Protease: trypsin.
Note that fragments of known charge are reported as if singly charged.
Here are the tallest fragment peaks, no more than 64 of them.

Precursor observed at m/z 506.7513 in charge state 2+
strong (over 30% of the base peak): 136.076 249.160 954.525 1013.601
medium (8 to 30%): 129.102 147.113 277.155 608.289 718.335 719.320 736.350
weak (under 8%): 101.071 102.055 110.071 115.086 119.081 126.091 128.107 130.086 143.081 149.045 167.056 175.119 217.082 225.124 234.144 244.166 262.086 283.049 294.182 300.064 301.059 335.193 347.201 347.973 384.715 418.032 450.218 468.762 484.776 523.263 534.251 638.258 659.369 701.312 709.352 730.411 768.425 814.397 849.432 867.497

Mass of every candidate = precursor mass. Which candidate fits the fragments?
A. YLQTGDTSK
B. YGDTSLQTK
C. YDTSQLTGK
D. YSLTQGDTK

The peptide is YLQTGDTSK (A). Looking at matched b and y ions, we get 8 for A, 2 for B, 2 for C and 2 for D.

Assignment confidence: near certain
Fragment annotation: y1 = 147.113 | y2 = 234.144 | y3 = 335.193 | y4 = 450.218 | y6 = 608.289 | y7 = 736.350 | y8 = 849.432 | b2 = 277.155 | y1-H2O = 129.102 | y1-NH3 = 130.086 | y7-H2O = 718.335 | y7-NH3 = 719.320 | a2 = 249.160 | DT internal = 217.082 | immonium Q = 101.071 | immonium Y = 136.076